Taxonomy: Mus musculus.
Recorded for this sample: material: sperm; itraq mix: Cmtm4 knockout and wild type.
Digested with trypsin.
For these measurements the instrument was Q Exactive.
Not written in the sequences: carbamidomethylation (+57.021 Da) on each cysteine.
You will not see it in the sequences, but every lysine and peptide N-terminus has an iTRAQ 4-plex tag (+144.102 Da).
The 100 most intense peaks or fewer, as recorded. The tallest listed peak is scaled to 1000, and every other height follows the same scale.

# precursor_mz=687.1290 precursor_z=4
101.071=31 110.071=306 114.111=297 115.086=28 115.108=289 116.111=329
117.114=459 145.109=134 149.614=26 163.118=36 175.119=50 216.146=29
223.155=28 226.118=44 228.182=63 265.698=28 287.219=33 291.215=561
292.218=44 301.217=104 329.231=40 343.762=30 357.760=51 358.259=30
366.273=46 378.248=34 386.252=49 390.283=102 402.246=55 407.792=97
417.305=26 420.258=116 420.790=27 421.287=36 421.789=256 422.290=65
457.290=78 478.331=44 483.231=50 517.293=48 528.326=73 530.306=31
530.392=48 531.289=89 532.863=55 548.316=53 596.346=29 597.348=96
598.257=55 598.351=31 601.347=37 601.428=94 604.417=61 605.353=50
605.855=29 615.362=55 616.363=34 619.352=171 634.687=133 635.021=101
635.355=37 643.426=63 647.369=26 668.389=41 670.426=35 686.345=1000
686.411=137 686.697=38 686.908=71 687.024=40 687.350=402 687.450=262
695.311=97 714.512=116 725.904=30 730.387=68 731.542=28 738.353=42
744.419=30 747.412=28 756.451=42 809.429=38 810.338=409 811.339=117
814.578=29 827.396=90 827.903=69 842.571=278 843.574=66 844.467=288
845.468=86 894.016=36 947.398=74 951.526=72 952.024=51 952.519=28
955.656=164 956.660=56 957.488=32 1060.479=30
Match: KLALQLHPDRNPDDPQAQEK
Est. probability: 99%
Backbone bonds with an ion: 14 of 19; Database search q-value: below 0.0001; Organism: Mus musculus; Precursor neutral mass: 2744.487 Da; Order not shown by the fragments: P8-D13
Assigned peaks:
immonium Q 101.07
immonium H 110.07
tag reporter 114.11
tag reporter 115.11
tag reporter 116.11
tag reporter 117.11
whole tag 145.11
internal PQ 226.12
b2(2+) 265.70
y1 291.22
y1 13C 292.22
b3(2+) 301.22
b4(2+) 357.76
b4(2+) 13C 358.26
y2-H2O 402.25
b1 417.31
y2 420.26
b5(2+) 421.79
b5(2+) 13C 422.29
b6(2+) 478.33
internal PDRN 483.23
y3-H2O 530.31
b2 530.39
y3-NH3 531.29
y3 548.32
b13(3+) 596.35
y4-H2O 601.35
b3 601.43
y4 619.35
b14(3+) 634.69
b14(3+) 13C 635.02
b14(3+) 13C2 635.36
internal PDRNPD 695.31
b4 714.51
y5-NH3 730.39
y5 747.41
a5 814.58
y13(2+) 827.40
y13(2+) 13C 827.90
b5 842.57
b5 13C 843.57
y6 844.47
y6 13C 845.47
b13(2+) 894.02
b14(2+) 951.53
b14(2+) 13C 952.02
b14(2+) 13C2 952.52
b6 955.66
b6 13C 956.66